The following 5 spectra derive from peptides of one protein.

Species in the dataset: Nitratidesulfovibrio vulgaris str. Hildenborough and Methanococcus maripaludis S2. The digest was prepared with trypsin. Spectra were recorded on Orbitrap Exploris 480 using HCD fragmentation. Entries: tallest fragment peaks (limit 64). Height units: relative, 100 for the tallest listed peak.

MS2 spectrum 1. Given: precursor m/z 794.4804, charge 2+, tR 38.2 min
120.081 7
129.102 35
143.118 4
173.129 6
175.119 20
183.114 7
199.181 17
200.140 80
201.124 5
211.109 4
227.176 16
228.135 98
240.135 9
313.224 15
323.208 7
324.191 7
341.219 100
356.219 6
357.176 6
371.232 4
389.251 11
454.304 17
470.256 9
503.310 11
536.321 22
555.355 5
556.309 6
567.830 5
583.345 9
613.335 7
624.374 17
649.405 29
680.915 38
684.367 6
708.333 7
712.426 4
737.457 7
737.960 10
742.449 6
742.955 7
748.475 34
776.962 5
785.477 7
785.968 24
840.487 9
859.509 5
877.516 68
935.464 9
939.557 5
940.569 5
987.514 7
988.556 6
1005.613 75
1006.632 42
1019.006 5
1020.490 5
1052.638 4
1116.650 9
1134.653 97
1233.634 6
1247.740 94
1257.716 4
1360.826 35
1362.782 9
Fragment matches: [(175.12, "y1 +R"), (389.25, "y3 +TL"), (536.32, "y4 +F"), (649.41, "y5 +L"), (748.48, "y6 +V"), (877.52, "y7 +E"), (1005.61, "y8 +K"), (503.31, "y8(2+)"), (1134.65, "y9 +E"), (567.83, "y9(2+)"), (1247.74, "y10 +L"), (624.37, "y10(2+)"), (1360.83, "y11 +L"), (680.92, "y11(2+)"), (737.46, "y12(2+) +L"), (228.14, "b2 +NL"), (341.22, "b3 +L"), (454.30, "b4 +L"), (583.35, "b5 +E"), (840.49, "b7 +KE"), (939.56, "b8 +V"), (1052.64, "b9 +L"), (859.51, "y7-H2O"), (1116.65, "y9-H2O"), (211.11, "b2-NH3"), (323.21, "b3-H2O"), (324.19, "b3-NH3"), (200.14, "a2"), (313.22, "a3"), (555.36, "a5"), (785.48, "precursor-H2O(2+)"), (785.97, "precursor-NH3(2+)"), (199.18, "int(LL-CO)"), (227.18, "int(LL)"), (356.22, "int(LLE)"), (371.23, "int(LEK)"), (120.08, "imm. F"), (737.96, "y12(2+) iso1"), (940.57, "b8 iso1")]
Ranking:
* NLLLEKEVLFTLR - confident

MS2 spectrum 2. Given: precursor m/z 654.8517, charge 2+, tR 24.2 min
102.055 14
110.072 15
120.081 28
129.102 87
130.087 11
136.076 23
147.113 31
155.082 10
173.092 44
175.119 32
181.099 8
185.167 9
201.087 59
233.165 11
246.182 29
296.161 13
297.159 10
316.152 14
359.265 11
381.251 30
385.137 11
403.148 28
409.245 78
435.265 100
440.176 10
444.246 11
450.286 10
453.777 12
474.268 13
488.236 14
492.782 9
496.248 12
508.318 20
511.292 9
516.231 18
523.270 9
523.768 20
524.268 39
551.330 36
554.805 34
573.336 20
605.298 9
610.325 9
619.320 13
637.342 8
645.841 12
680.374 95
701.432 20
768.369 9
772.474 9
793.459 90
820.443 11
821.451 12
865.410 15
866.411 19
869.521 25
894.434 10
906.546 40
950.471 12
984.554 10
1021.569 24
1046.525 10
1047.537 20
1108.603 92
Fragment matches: [(175.12, "y1 +R"), (450.29, "y3 +FK"), (551.33, "y4 +T"), (680.37, "y5 +E"), (793.46, "y6 +I"), (906.55, "y7 +L"), (453.78, "y7(2+)"), (1021.57, "y8 +D"), (511.29, "y8(2+)"), (1108.60, "y9 +S"), (554.81, "y9(2+)"), (619.32, "y10(2+) +E"), (201.09, "b2 +AE"), (403.15, "b4 +SD"), (516.23, "b5 +L"), (610.33, "y10-H2O(2+)"), (385.14, "b4-H2O"), (173.09, "a2"), (488.24, "a5"), (645.84, "precursor-H2O(2+)"), (316.15, "int(SDL)"), (102.06, "imm. E"), (120.08, "imm. F")]
Ranking:
* AESDLIETFKR - fairly confident

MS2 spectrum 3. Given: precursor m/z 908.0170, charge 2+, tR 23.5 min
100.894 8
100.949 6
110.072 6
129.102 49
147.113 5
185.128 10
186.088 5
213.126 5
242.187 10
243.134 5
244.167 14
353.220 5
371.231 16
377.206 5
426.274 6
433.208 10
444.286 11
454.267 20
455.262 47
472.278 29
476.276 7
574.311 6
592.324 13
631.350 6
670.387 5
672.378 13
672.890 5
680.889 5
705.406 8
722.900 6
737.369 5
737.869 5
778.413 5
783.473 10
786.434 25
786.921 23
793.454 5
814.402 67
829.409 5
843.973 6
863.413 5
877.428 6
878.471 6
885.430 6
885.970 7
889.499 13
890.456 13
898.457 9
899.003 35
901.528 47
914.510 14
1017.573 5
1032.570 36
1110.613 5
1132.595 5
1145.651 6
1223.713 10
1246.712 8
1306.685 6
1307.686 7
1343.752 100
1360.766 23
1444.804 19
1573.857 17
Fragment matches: [(147.11, "y1 +K"), (244.17, "y2 +P"), (455.26, "y4 +PN"), (592.32, "y5 +H"), (705.41, "y6 +I"), (901.53, "y8 +PV"), (1032.57, "y9 +M"), (1145.65, "y10 +I"), (1246.71, "y11 +T"), (1343.75, "y12 +P"), (672.38, "y12(2+)"), (1444.80, "y13 +T"), (722.90, "y13(2+)"), (1573.86, "y14 +E"), (843.97, "y15(2+) +I"), (242.19, "b2 +KI"), (371.23, "b3 +E"), (472.28, "b4 +T"), (670.39, "b6 +PT"), (783.47, "b7 +I"), (914.51, "b8 +M"), (1110.61, "b10 +PV"), (1223.71, "b11 +I"), (1360.77, "b12 +H"), (680.89, "b12(2+)"), (786.43, "b14(2+) +PN"), (129.10, "y1-H2O"), (778.41, "y14-H2O(2+)"), (353.22, "b3-H2O"), (454.27, "b4-H2O"), (444.29, "a4"), (899.00, "precursor-H2O(2+)"), (243.13, "int(IE)"), (110.07, "imm. H")]
Ranking:
* KIETPTIMPVIHPNPK - confident

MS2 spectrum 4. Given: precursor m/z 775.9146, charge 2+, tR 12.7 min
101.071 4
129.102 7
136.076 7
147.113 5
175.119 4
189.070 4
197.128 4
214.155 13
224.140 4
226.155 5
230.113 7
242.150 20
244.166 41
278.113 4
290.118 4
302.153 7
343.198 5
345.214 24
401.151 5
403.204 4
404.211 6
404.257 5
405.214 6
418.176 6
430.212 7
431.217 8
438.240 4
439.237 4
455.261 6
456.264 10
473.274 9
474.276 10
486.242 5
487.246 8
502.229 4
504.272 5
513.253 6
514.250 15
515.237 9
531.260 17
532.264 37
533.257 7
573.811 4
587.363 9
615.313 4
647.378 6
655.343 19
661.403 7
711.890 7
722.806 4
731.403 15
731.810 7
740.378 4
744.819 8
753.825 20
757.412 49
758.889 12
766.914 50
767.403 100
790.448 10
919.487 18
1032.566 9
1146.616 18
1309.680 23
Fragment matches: [(175.12, "y1 +R"), (661.40, "y5"), (790.45, "y6 +E"), (919.49, "y7 +E"), (1032.57, "y8 +L"), (1146.62, "y9 +N"), (573.81, "y9(2+)"), (1309.68, "y10 +Y"), (655.34, "y10(2+)"), (711.89, "y11(2+) +L"), (242.15, "b2 +QL"), (405.21, "b3 +Y"), (224.14, "b2-H2O"), (502.23, "b4-NH3"), (615.31, "b5-NH3"), (101.07, "a1"), (214.16, "a2"), (766.91, "precursor-H2O(2+)"), (767.40, "precursor-NH3(2+)"), (278.11, "int(YN)"), (136.08, "imm. Y")]
Ranking:
* QLYNLEEKEKTR - confident

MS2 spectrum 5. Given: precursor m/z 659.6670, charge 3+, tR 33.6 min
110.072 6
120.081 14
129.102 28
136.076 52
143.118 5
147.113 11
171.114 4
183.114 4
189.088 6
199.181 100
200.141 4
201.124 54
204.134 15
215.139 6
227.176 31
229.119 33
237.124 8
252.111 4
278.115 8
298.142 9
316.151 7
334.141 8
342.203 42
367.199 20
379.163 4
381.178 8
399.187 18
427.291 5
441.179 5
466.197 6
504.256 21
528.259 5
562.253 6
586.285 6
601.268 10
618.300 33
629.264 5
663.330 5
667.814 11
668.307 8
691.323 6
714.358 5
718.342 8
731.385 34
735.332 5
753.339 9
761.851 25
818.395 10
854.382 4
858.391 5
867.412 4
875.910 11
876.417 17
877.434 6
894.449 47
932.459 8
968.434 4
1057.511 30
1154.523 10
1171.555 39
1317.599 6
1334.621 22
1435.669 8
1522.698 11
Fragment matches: [(147.11, "y1 +K"), (204.13, "y2 +G"), (367.20, "y3 +Y"), (504.26, "y4 +H"), (618.30, "y5 +N"), (731.39, "y6 +I"), (894.45, "y7 +Y"), (1057.51, "y8 +Y"), (1171.56, "y9 +N"), (586.29, "y9(2+)"), (1334.62, "y10 +Y"), (667.81, "y10(2+)"), (1435.67, "y11 +T"), (718.34, "y11(2+)"), (1522.70, "y12 +S"), (761.85, "y12(2+)"), (818.40, "y13(2+) +I"), (875.91, "y14(2+) +D"), (932.46, "y15(2+) +L"), (227.18, "b2 +IL"), (342.20, "b3 +D"), (129.10, "y1-H2O"), (601.27, "y5-NH3"), (714.36, "y6-NH3"), (1154.52, "y9-NH3"), (1317.60, "y10-NH3"), (753.34, "y12-NH3(2+)"), (199.18, "a2"), (183.11, "int(IS-H2O)"), (189.09, "int(ST)"), (201.12, "int(IS)"), (229.12, "int(LD)"), (252.11, "int(NH)"), (278.12, "int(YN)"), (298.14, "int(DIS-H2O)"), (316.15, "int(DIS)"), (379.16, "int(TYN)"), (441.18, "int(YNY)"), (466.20, "int(STYN)"), (528.26, "int(YINH)"), (110.07, "imm. H"), (136.08, "imm. Y"), (876.42, "y14(2+) iso1")]
Ranking:
* ILDISTYNYYINHYGK - confident

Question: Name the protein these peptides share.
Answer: tRNA-guanine(15) transglycosylase (tgtA, Q6LZL5, Methanococcus maripaludis).

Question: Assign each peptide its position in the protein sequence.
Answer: KIETPTIMPVIHPNPK (22-37), AESDLIETFKR (135-145), QLYNLEEKEKTR (292-303), ILDISTYNYYINHYGK (474-489), NLLLEKEVLFTLR (537-549).

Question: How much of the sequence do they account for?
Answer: Residues covered: 68; residues in the protein: 649; coverage: 10%.